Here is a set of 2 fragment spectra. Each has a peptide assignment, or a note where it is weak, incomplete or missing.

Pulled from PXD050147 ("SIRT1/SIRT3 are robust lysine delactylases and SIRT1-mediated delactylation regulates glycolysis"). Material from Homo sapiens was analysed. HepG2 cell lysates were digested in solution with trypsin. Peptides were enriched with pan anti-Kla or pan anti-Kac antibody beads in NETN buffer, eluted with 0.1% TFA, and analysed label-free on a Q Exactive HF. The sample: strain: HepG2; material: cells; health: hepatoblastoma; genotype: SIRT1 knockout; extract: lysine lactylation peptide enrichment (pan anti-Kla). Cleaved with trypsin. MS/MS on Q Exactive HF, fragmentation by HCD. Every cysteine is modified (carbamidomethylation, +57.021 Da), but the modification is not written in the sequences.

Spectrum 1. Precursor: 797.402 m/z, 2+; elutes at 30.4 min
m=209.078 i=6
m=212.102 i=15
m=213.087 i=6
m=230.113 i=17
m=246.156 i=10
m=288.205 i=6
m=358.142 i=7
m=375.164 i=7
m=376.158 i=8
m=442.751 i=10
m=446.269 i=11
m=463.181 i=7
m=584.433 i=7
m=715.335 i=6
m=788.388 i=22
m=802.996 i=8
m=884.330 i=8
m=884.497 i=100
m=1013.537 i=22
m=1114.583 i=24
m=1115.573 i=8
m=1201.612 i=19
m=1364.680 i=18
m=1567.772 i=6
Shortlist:
- QTYSTEPNNLK(lac)AR	moderate
Precursor neutral mass: 1592.789 Da
Fragment matches:
212.102  b2-H2O
213.087  b2-NH3
230.113  b2
246.156  y2
375.164  b3-H2O
442.751  y7^2
446.269  y3
463.181  b4-NH3
788.388  parent-H2O^2
884.497  y7
1013.537  y8
1114.583  y9
1201.612  y10
1364.680  y11

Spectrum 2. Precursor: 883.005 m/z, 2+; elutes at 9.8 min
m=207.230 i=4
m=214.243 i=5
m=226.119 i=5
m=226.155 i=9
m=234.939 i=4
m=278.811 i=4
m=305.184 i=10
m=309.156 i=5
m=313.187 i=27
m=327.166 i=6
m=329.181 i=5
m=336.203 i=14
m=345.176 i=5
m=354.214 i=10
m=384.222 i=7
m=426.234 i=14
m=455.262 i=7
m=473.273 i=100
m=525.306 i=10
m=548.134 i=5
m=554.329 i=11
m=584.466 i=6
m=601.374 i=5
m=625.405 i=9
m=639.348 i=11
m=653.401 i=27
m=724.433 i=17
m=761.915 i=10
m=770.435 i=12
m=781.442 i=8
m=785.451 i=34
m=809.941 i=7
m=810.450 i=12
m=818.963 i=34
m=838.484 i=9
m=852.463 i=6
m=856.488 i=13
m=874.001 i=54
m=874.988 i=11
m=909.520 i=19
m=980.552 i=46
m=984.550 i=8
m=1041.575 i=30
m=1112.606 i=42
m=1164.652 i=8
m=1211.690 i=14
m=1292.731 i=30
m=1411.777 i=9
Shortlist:
- KPQK(lac)VAGGAAPSKPASAK	moderate
Precursor neutral mass: 1763.995 Da
Fragment matches:
226.119  PQ internal
226.155  b2
305.184  y3
313.187  PSK internal
327.166  AAPS internal
329.181  QK(lac) internal
336.203  b3-H2O
354.214  b3
384.222  APSK internal
426.234  PQK(lac) internal
455.262  b9^2
473.273  y5
525.306  PQK(lac)V internal
554.329  b4
601.374  y6
625.405  a5
653.401  b5
724.433  b6
761.915  y16-NH3^2
770.435  y16^2
781.442  b7
785.451  y8
809.941  b17^2
810.450  y17-NH3^2
818.963  y17^2
838.484  b8
856.488  y9
874.001  parent-H2O^2
909.520  b9
980.552  b10
984.550  y11
1041.575  y12
1112.606  y13
1164.652  b12
1211.690  y14
1292.731  b13
1411.777  y15